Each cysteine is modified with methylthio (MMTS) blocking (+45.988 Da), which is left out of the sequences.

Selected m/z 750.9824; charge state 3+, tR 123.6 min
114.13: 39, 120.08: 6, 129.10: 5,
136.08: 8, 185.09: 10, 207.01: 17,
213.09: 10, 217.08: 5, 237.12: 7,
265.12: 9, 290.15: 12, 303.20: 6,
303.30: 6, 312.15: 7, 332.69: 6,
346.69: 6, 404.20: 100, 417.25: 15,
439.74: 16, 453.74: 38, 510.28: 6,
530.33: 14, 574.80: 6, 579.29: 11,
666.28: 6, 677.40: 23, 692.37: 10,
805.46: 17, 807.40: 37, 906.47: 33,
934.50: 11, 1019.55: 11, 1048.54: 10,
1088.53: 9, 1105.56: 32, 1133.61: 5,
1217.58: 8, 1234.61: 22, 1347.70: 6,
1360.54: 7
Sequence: DPVTYVSETDEDDDFVCKK
Conf.: weak
Next best: none in contention
Peak assignments:
Imm-F	120.08
y1-H2O	129.10
Imm-Y	136.08
a2	185.09
b2	213.09
b3	312.15
y11	1360.54

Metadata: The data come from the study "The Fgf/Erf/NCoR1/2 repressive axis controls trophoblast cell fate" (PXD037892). The material is from Mus musculus. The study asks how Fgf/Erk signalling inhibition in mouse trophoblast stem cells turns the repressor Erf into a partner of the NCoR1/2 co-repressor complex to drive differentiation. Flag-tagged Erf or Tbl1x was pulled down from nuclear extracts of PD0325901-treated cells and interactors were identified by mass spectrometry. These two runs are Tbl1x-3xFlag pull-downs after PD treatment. Recorded for this sample: strain: TSGFP trophoblast stem cell line; material: trophoblast stem cells; genotype: Tbl1x-3xFlag overexpression; treatment: PD0325901; dose: 3 µM; extract: anti-FLAG co-immunoprecipitation of nuclear extract, on-bead digest; method: Q Exactive HF. Proteins were proteolysed with trypsin. Fragmentation was done with HCD.